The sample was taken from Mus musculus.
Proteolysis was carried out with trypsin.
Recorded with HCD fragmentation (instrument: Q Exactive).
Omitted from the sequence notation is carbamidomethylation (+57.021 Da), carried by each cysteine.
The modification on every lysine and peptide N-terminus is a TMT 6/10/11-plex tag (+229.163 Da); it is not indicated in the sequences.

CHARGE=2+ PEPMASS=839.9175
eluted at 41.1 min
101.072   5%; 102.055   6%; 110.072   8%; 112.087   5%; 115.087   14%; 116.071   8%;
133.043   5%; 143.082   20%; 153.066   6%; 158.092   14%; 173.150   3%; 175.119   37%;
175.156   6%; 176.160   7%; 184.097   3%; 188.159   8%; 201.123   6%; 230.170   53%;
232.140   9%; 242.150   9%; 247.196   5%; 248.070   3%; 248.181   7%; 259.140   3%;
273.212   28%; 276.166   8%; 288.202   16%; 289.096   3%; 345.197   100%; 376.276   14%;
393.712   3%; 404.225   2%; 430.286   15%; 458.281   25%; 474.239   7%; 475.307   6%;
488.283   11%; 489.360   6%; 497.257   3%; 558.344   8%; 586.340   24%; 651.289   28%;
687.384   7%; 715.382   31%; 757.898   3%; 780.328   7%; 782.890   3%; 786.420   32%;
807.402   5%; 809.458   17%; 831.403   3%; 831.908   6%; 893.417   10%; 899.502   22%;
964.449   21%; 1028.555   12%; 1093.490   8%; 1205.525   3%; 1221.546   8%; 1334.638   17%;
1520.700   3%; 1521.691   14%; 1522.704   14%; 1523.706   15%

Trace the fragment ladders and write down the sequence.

Precursor m/z 839.9175, charge 2+, neutral mass 1677.820 Da.

y ions read from the C-terminal end; the starting point is water plus a proton (19.018):
y1 175.119: +156.101 = R
y2 276.166: +101.047 = T
y3 404.225: +128.059 = Q
y5 651.289: +247.064 = a gap consistent with C(+57.02) + S
y6 780.328: +129.039 = E
y7 893.417: +113.089 = L/I
y8 964.449: +71.032 = A
y9 1093.490: +129.041 = E
y10 1221.546: +128.056 = Q
y11 1334.638: +113.092 = L/I
What is left from the last y ion to MH+: 344.19 = D with the terminal +229.16

We read the b series from the N-terminus, starting from a proton (1.007):
b1 345.197: +344.190 = D with the terminal +229.16
b2 458.281: +113.084 = L/I
b3 586.340: +128.059 = Q
b4 715.382: +129.042 = E
b5 786.420: +71.038 = A
b6 899.502: +113.082 = L/I
b7 1028.555: +129.053 = E

These singly charged ions give only part of the sequence: DLQEALE<gap 247.064>QTR. Leu and Ile weigh the same, so both are written L.

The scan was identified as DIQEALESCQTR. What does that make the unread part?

- SC(cam): calculated 247.063, observed 247.064
Its calculated mass is 1677.819 Da, and the precursor gives 1677.820.

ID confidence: 99%
Fragment ions: imm Q 101.072, imm E 102.055, imm R-NH3 112.087, imm C(cam) 133.043, y1-NH3 158.092, y1 175.119, tag ion 230.170, int. IQ 242.150, int. SC 248.070, y2-NH3 259.140, y2 276.166, int. CQ 289.096, b1 345.197, y3 404.225, a2 430.286, b2 458.281, a3 558.344, b3 586.340, y5 651.289, a4 687.384, b4 715.382, y6 780.328, b5 786.420, precursor-NH3²⁺ 831.403, y7 893.417, b6 899.502, y8 964.449, b7 1028.555, y9 1093.490, y10 1221.546, y11 1334.638